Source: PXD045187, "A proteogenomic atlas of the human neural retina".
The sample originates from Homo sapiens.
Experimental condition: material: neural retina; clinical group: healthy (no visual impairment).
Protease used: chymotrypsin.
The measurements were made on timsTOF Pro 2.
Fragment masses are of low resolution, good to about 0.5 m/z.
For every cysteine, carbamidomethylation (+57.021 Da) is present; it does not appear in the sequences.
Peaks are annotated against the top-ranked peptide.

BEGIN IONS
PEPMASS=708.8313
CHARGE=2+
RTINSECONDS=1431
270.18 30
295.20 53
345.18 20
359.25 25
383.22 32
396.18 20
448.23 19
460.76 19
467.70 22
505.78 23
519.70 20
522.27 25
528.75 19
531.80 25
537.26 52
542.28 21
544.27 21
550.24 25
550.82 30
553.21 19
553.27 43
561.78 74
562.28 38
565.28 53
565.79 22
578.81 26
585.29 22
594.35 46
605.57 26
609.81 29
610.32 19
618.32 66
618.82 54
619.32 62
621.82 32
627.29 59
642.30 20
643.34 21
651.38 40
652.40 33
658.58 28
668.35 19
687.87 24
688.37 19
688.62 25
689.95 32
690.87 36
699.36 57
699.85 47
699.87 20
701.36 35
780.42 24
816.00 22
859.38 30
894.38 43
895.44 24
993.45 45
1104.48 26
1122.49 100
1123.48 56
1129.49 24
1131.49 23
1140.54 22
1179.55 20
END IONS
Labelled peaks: 295.20 = y2 +LY, 651.38 = y5 +KVE, 780.42 = y6 +E, 895.44 = y7 +D, 1129.49 = y9 +SM(ox), 565.28 = y9(2+), 621.82 = y10(2+) +L, 522.27 = b5, 894.38 = b8 +DEK, 993.45 = b9 +V, 1122.49 = b10 +E, 561.78 = b10(2+), 618.32 = b11(2+) +L, 270.18 = b3-H2O, 1104.48 = b10-H2O, 699.85 = precursor-H2O(2+), 1123.48 = b10 13C
Ranked matches:
* SSLSM(ox)DEKVELY - confident, 99%
Mods: oxidation on M5; Monoisotopic mass: 1415.6490 Da; Mass error: -0.7 ppm; Intensity explained: 36%; Measured neutral mass: 1415.648 Da; Residues the ladder does not order: S4-M5